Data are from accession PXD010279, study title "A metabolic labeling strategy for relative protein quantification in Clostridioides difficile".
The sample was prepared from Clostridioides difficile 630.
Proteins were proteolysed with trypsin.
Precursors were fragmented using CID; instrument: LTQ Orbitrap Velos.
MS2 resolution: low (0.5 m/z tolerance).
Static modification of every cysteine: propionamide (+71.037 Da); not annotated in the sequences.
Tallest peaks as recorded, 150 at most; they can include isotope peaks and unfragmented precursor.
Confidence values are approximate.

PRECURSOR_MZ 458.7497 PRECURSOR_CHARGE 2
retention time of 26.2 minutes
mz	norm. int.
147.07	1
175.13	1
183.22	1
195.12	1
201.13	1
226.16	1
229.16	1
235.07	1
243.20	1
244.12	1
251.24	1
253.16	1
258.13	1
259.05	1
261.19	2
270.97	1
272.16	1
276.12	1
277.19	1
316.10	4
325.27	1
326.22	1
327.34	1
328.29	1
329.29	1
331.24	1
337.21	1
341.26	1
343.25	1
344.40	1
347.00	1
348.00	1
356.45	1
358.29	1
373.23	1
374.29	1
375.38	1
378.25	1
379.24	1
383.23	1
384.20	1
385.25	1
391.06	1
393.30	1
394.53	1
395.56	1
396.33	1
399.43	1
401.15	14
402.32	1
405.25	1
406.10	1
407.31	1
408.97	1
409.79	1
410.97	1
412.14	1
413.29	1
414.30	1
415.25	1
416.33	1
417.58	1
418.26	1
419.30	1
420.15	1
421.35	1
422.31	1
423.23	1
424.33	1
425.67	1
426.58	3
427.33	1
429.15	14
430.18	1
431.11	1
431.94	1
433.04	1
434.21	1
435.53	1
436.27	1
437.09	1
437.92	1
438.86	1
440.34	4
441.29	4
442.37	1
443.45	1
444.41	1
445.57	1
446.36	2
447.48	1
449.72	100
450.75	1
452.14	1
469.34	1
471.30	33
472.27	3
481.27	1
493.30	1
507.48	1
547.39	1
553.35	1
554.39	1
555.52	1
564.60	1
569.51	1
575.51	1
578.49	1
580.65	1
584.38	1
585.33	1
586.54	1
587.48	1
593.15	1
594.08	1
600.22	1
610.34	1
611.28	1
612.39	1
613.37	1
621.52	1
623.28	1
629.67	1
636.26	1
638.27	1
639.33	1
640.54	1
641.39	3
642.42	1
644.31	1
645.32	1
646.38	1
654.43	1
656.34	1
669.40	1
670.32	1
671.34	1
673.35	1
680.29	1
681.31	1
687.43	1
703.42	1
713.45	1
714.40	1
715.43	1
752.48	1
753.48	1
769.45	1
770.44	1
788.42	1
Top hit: QM(ox)GLPINK
Conf.: high
Not ruled out: none in contention
Formula: C39H69N11O12S
Mass error: +0.1 ppm
Intensity explained: 64%
Bond coverage: 2 of 7
Source protein: Threonine synthase (thrC, Q185Q9)
Organism: Clostridioides difficile
Labelled peaks:
316.10: b3-NH3+
429.15: b4-NH3+
430.18: b4-NH3+ iso1
449.72: parent-H2O++
471.30: y4+
472.27: y4+ iso1
641.39: y6+
642.42: y6+ iso1